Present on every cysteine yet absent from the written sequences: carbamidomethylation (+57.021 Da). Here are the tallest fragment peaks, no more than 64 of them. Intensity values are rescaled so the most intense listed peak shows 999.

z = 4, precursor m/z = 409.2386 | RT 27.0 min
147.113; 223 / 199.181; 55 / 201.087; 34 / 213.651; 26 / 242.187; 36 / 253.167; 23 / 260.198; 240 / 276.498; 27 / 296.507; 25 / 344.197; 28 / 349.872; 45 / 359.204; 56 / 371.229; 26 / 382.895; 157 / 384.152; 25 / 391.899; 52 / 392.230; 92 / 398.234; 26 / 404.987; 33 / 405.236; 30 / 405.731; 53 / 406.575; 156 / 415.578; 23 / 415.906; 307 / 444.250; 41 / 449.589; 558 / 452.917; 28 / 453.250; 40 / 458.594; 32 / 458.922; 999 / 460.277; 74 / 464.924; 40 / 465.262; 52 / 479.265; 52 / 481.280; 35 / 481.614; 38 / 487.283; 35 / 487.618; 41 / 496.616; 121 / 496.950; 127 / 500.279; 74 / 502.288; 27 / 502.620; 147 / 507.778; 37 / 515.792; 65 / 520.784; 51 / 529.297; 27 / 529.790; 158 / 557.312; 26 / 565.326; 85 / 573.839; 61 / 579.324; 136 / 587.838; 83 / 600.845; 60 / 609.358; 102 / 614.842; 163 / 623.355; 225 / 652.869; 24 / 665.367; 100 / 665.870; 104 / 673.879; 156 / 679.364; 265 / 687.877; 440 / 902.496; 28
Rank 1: LRRMNRFTVAELK [near certain]
Mods: none; Elemental formula: C71H124N24O18S; Mass error: +0.4 ppm; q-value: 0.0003; Order taken from the database: L1-R3, M4-R6, F7-T8
Peak identities: y1 (147.113) | int. AE (201.087) | b3++ (213.651) | y2-H2O (242.187) | b2-NH3 (253.167) | y2 (260.198) | b6+++ (276.498) | b8+++ (359.204) | y3-H2O (371.229) | b9+++ (392.230) | parent-NH3++++ (404.987) | b6-H2O++ (405.236) | b6-NH3++ (405.731) | b10+++ (415.906) | int. RRM (444.250) | b11+++ (458.922) | y4 (460.277) | b7-NH3++ (479.265) | b12+++ (496.616) | b12+++ M+1 (496.950) | b8-H2O++ (529.297) | b8-NH3++ (529.790) | b9-NH3++ (579.324) | b9++ (587.838) | b10-NH3++ (614.842) | b10++ (623.355) | y11-H2O++ (673.879) | b11-NH3++ (679.364) | b11++ (687.877)

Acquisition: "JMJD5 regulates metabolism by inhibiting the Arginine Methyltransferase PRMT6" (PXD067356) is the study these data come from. Organisms in this study: Homo sapiens and Mus musculus. Sample conditions: genotype: JMJD5 catalytically dead mutant. Peptides were produced with trypsin as the protease. These are HCD spectra acquired on Orbitrap Fusion Lumos.